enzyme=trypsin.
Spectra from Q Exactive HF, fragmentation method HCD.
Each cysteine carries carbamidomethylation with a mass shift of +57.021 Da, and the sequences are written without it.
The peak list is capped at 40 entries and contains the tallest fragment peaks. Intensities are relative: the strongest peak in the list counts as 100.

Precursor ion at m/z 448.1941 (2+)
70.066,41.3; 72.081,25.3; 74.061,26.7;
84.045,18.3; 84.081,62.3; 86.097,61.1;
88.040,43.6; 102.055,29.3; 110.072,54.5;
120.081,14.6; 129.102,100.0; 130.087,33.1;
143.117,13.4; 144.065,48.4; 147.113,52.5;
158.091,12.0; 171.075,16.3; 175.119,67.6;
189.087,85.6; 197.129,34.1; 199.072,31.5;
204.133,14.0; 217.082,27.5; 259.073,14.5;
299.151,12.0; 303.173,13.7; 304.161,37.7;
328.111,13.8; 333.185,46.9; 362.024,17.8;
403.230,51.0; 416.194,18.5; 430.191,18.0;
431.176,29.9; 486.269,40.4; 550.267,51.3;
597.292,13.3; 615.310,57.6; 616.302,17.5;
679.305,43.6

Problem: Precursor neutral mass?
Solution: The calculation (m/z − 1.00728) × 2 returns 894.374 Da.

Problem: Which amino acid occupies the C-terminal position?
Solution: It is arginine (R).

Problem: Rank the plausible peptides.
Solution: DTEM[+15.9949]VER
Confidence: confident

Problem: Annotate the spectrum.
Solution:
V immonium	72.081
T immonium	74.061
E-H2O immonium	84.045
a1	88.040
E immonium	102.055
y1-NH3	158.091
y1	175.119
a2	189.087
b2-H2O	199.072
b2	217.082
y2	304.161
b3-H2O	328.111
y3	403.230
p-CH4SO++	416.194
y4-CH4SO	486.269
y4	550.267
y5-CH4SO	615.310
y5	679.305

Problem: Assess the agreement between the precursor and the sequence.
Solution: Against the calculated m/z of 448.1949, the error is -1.8 ppm.